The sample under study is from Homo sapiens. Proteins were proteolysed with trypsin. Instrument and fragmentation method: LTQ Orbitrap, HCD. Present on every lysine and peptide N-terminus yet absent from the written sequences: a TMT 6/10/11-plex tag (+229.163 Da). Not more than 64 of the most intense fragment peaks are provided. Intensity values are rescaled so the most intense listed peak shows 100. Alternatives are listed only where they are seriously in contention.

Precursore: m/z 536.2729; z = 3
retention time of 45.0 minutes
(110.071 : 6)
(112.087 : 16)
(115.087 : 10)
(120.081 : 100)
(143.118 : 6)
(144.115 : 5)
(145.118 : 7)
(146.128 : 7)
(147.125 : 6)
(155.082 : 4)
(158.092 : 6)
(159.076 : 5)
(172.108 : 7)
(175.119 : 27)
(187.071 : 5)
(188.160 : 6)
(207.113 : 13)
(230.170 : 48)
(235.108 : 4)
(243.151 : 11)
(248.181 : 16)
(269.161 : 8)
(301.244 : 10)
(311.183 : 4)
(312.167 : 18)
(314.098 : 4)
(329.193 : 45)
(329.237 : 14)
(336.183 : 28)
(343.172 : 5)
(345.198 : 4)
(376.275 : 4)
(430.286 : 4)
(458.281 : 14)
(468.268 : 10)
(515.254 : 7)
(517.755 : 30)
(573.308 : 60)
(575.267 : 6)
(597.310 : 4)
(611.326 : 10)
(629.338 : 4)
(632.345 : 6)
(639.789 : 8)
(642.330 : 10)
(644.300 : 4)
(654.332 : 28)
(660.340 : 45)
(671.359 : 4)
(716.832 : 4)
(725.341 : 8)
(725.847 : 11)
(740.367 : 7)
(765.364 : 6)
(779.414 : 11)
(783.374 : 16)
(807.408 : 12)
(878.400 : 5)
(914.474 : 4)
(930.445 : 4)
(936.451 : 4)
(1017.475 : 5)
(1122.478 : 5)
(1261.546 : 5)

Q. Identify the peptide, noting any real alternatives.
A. VEDSFEGERPGR (prob. 0.99)

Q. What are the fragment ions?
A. 112.087 imm R-NH3; 120.081 imm F; 155.082 int PG; 158.092 y1-NH3; 159.076 int EG-CO; 175.119 y1; 187.071 int EG; 207.113 int SF-CO; 230.170 intact tag; 235.108 int SF; 243.151 y4^2; 301.244 a1; 311.183 y3-H2O; 312.167 y3-NH3; 329.193 y3; 329.237 b1; 336.183 y6^2; 343.172 int GER; 430.286 a2; 458.281 b2; 468.268 y4-NH3; 517.755 y9^2; 573.308 b3; 575.267 y10^2; 597.310 y5-NH3; 632.345 a4; 639.789 y11^2; 642.330 b4-H2O; 654.332 y6-NH3; 660.340 b4; 671.359 y6; 779.414 a5; 783.374 y7-NH3; 807.408 b5; 930.445 y8-NH3; 936.451 b6; 1017.475 y9-NH3; 1261.546 y11-NH3

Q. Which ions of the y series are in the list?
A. y1, y3, y4, y6, y9, y10 and y11.

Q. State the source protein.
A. BEN domain-containing protein 3 (BEND3, Q5T5X7), residues 513 to 524.